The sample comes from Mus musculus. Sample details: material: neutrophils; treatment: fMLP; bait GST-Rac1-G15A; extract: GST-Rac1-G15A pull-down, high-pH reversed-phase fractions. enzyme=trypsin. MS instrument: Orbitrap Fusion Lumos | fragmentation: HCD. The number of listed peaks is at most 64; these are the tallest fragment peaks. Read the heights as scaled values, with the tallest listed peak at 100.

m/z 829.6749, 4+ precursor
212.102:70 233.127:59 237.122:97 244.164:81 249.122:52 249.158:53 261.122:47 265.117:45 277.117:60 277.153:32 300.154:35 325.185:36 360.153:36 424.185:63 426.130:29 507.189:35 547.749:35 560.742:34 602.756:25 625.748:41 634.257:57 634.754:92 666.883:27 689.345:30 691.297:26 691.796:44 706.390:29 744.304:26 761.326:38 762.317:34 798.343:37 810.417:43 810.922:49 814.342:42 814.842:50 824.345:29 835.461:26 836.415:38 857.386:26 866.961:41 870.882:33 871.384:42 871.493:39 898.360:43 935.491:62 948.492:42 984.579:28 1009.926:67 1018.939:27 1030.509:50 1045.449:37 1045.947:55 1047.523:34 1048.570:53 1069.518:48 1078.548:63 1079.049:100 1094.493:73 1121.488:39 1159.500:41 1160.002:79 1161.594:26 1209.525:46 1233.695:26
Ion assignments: y6 = 706.390, y8 +TQ = 935.491, y9 +L = 1048.570, y10 +K(cam) = 1233.695, y11++ +V = 666.883, y14++ +DGD = 810.417, y15++ +I = 866.961, y16++ +Y = 948.492, y18++ +PY = 1078.548, b2 +FE = 277.117, b6 = 689.345, b7 +F = 836.415, y8-CH4SO = 871.493, y9-CH4SO = 984.579, a2 = 249.122, internal ELG = 300.154, internal PNL = 325.185, internal PYY = 424.185, y14++ iso1 = 810.922, y18++ iso1 = 1079.049
Possible identities:
1. FELGLEFPNLPYYIDGDVK(cam)LTQSM(ox)AIIR, 40%
Observed mass: 3314.670 Da